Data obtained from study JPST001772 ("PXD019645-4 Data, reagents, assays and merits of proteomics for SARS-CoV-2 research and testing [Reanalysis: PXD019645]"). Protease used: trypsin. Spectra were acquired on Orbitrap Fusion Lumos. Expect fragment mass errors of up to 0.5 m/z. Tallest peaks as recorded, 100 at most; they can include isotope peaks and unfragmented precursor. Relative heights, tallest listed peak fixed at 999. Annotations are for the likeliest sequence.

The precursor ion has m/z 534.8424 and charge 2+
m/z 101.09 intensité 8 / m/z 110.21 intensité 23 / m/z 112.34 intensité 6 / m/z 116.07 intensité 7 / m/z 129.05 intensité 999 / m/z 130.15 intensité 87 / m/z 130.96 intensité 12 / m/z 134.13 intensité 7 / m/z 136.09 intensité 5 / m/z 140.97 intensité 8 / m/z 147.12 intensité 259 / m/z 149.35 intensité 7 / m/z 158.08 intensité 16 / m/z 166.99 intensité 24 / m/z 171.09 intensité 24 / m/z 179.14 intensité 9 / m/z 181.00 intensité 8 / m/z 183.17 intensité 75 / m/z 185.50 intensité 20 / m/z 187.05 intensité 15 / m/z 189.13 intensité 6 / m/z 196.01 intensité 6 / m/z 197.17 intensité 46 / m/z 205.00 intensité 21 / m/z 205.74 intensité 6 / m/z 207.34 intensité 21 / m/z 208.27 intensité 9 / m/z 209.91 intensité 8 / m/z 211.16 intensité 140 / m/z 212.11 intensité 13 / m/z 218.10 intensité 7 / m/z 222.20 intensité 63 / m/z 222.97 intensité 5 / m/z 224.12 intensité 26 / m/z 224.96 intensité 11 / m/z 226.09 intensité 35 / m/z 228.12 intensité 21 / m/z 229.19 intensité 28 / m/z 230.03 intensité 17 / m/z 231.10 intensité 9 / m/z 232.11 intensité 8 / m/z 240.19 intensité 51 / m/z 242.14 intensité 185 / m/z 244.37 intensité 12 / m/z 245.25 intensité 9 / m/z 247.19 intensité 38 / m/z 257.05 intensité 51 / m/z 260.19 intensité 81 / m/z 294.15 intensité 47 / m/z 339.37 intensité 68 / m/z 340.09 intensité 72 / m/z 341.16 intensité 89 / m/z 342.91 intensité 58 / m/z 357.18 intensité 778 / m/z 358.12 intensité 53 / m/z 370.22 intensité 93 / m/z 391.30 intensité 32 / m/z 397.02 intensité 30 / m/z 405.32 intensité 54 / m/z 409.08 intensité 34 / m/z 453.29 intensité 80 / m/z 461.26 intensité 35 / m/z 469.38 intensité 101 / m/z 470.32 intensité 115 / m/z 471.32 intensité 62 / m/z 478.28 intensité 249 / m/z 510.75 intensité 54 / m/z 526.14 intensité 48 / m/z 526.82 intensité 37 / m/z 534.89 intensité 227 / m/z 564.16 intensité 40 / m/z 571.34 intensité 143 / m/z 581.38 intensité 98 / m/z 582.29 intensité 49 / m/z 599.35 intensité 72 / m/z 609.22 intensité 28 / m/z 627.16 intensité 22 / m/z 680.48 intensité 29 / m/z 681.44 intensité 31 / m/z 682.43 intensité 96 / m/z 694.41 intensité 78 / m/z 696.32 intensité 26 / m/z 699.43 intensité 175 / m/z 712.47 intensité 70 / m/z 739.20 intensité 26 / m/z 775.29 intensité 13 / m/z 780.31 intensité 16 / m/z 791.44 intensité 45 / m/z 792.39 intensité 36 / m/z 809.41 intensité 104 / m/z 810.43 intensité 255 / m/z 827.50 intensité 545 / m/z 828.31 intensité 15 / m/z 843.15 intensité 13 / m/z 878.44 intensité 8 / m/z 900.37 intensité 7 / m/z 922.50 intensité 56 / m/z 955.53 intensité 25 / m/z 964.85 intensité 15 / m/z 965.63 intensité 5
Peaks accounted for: 147.12 y1 +K, 260.19 y2 +L, 357.18 y3 +P, 470.32 y4 +I, 571.34 y5 +T, 699.43 y6 +Q, 827.50 y7 +Q, 955.53 y8 +K, 478.28 y8^2, 242.14 b2 +LK, 370.22 b3 +Q, 599.35 b5 +QT, 712.47 b6 +I, 809.41 b7 +P, 922.50 b8 +L, 129.05 y1-H2O, 453.29 y4-NH3, 681.44 y6-H2O, 682.43 y6-NH3, 341.16 y6-H2O^2, 810.43 y7-NH3, 469.38 y8-H2O^2, 224.12 b2-H2O, 581.38 b5-H2O, 694.41 b6-H2O, 791.44 b7-H2O, 358.12 y3 isotope, 828.31 y7 isotope
Call: LKQQTIPLK, probability 0.99
Mass error: -0.0 ppm
Bond coverage: 8 of 8
Measured neutral mass: 1067.670 Da
Stretches of unproven order: none